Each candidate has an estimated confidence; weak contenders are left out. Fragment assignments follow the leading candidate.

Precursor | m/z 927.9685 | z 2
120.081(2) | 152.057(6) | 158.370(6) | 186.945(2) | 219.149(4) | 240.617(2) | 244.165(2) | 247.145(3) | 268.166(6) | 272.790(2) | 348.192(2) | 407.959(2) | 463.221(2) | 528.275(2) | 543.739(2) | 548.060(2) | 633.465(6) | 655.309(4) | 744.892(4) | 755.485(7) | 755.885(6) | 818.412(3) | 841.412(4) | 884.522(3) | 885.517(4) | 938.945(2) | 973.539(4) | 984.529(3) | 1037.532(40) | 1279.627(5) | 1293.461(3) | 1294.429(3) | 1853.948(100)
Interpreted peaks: 244.17 y2 | 655.31 y5 | 841.41 y7 | 1037.53 y9 | 1279.63 y11 | 247.15 b2 | 348.19 b3 | 463.22 b4 | 818.41 b7 | 973.54 y9-CH4SO | 219.15 a2 | 120.08 Imm-F
Putative IDs: {"FVTDLNQPVSVYM[Oxidation]TPK": "99%"}
Precursor mass error: -0.5 ppm
Intensity explained: 30%
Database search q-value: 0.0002
Precursor neutral mass: 1853.922 Da
Residues the ladder does not order: F1-V2, N6-Q7, P8-V9, S10-V11, Y12-T14, P15-K16

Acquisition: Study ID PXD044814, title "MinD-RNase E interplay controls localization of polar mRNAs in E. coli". The specimen is from Escherichia coli. Sample conditions: strain: chi1488 (minicell-producing); material: minicells (cell poles); extract: anti-GFP pull-down of MS2-GFP-bound RNA, on-bead tryptic digest. Cleavage enzyme: trypsin. MS instrument: Q Exactive Plus. The software merged each recognised isotope cluster into one peak at charge 1.